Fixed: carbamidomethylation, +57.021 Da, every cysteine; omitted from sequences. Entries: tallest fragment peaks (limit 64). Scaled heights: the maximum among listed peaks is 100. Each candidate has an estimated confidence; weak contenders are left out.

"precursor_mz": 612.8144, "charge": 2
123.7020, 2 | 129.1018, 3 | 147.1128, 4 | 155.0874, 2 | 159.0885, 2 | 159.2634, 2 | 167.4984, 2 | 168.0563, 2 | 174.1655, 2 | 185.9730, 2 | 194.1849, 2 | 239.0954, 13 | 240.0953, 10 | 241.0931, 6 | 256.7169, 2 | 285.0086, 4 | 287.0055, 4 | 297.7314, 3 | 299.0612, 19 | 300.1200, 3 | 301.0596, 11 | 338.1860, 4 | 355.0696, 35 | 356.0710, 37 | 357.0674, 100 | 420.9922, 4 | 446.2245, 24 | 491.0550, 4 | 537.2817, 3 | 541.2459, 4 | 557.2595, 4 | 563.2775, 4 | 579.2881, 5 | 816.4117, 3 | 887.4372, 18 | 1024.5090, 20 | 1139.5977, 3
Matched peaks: 147.1128 (y1 +K); 446.2245 (y4 +PSD); 816.4117 (y7 +QLE); 887.4372 (y8 +A); 1024.5090 (y9 +H); 563.2775 (y10 2+ +T); 338.1860 (b3 +VTH); 537.2817 (b5 +AQ); 129.1018 (y1-H2O); 557.2595 (y5-H2O); 300.1200 (PSD internal)
Best candidate: VTHAQLEPSDK
Reliability: confident, 99%
Formula: C52H85N15O19
Precursor error: -0.3 ppm
Intensity explained: 25%
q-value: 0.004
Specificity: one end was not made by the enzyme
Order not shown by the fragments: L6-E7, P8-D10

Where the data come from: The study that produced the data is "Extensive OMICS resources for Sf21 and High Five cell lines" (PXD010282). Species in the dataset: Spodoptera frugiperda and Trichoplusia ni. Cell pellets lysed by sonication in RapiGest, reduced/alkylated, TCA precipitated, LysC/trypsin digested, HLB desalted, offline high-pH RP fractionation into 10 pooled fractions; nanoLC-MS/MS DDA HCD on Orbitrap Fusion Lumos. Recorded for this sample: strain: High Five; material: cells; extract: tryptic peptides, high pH reversed-phase prefractionated; method: MaxQuant Andromeda peak list, HCD FTMS. Protein digestion was performed with trypsin. Note that fragments of known charge are reported as if singly charged.